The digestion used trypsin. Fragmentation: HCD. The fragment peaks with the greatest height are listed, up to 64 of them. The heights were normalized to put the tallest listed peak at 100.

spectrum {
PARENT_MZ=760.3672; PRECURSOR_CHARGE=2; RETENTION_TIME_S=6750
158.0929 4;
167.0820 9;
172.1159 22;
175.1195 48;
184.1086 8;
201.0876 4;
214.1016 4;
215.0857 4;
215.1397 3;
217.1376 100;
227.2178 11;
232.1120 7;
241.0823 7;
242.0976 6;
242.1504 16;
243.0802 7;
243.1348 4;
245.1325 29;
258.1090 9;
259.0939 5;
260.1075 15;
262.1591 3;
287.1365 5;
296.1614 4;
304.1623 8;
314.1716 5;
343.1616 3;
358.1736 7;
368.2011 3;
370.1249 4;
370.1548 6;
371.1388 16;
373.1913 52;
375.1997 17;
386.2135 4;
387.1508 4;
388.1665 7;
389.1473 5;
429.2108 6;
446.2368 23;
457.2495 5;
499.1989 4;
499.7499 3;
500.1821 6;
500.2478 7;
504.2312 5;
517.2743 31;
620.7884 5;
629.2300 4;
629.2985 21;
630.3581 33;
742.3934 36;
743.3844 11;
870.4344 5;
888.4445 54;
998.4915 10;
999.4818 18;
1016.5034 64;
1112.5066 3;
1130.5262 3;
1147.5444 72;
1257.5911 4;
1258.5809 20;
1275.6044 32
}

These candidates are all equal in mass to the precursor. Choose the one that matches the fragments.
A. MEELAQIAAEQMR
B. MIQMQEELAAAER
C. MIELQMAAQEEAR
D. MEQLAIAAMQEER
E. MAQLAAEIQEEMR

The answer is MIQMQEELAAAER, option B. Per candidate, the matched b and y ions number 1 for A, 13 for B, 7 for C, 3 for D and 1 for E.

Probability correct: 99%
Identified fragments: 158.0929 [y1-NH3]; 175.1195 [y1]; 201.0876 [int AE]; 215.1397 [int EL-CO]; 217.1376 [a2]; 232.1120 [int QM-CO]; 241.0823 [int EE-H2O]; 242.1504 [int IQ]; 243.1348 [int EL]; 245.1325 [b2]; 258.1090 [int QE]; 259.0939 [int EE]; 260.1075 [int QM]; 287.1365 [y2-NH3]; 296.1614 [int ELA-H2O]; 304.1623 [y2]; 314.1716 [int ELA]; 343.1616 [int AAAE]; 358.1736 [y3-NH3]; 371.1388 [int MQE-H2O]; 373.1913 [b3]; 375.1997 [y3]; 387.1508 [int QEE]; 388.1665 [int QMQ]; 389.1473 [int MQE]; 429.2108 [y4-NH3]; 446.2368 [y4]; 499.7499 [y9-H2O++]; 500.2478 [y5-NH3]; 504.2312 [b4]; 517.2743 [y5]; 629.2985 [y11-H2O++]; 630.3581 [y6]; 870.4344 [y8-H2O]; 888.4445 [y8]; 998.4915 [y9-H2O]; 999.4818 [y9-NH3]; 1016.5034 [y9]; 1130.5262 [y10-NH3]; 1147.5444 [y10]; 1257.5911 [y11-H2O]; 1258.5809 [y11-NH3]; 1275.6044 [y11]